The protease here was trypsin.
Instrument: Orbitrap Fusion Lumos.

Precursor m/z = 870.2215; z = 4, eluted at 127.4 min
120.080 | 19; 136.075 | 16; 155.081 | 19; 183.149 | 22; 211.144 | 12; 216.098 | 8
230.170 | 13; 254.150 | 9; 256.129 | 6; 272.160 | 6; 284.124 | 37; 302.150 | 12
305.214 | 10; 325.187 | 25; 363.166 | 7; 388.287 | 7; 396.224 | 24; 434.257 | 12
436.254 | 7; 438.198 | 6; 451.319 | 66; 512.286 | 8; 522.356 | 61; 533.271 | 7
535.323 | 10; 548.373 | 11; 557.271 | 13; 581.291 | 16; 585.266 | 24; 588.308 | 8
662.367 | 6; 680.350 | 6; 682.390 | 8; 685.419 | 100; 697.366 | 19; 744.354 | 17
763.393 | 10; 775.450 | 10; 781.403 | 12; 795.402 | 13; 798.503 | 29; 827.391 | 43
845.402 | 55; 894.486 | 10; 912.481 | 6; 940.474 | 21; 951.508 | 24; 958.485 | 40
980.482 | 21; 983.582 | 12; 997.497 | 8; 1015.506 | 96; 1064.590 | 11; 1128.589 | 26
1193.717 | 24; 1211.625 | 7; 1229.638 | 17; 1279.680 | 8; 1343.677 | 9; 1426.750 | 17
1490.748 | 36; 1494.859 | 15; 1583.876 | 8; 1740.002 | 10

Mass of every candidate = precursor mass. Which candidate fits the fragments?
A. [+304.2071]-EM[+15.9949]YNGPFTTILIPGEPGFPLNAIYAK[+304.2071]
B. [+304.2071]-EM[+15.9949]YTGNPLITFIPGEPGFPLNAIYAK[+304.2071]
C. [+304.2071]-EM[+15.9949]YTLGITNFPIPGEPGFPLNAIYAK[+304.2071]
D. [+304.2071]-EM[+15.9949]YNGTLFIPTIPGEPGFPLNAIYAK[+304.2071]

Choice C ([+304.2071]-EM[+15.9949]YTLGITNFPIPGEPGFPLNAIYAK[+304.2071]). Looking at matched b and y ions, we get 10 for A, 11 for B, 17 for C and 10 for D.

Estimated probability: 99%
Fragment assignments: y3 = 685.419, b6 = 1015.506, y1 = 451.319, y2 = 522.356, b4 = 845.402, b4-H2O = 827.391, b5 = 958.485, PGE internal = 284.124, b10 = 1490.748, y4 = 798.503, b7 = 1128.589, PLN internal = 325.187, PLNA internal = 396.224, y8 = 1193.717, PGEPGF internal = 585.266, b6-CH4SO = 951.508, PI-CO internal = 183.149, b5-H2O = 940.474, PG internal = 155.081, imm F = 120.080, b3 = 744.354, b8 = 1229.638, b10-CH4SO = 1426.750, imm Y = 136.075, b2 = 581.291, y11 = 1494.859, b4-CH4SO = 781.403, b1 = 434.257, y6 = 983.582, PGF internal = 302.150, PI internal = 211.144, b7-CH4SO = 1064.590, intact tag = 305.214, b5-CH4SO = 894.486, b9 = 1343.677, TLG-H2O internal = 254.150, PGFPL internal = 512.286, b6-H2O = 997.497, TN internal = 216.098, b9-CH4SO = 1279.680, b8-H2O = 1211.625, TNF internal = 363.166, PGEPG internal = 438.198, TLG internal = 272.160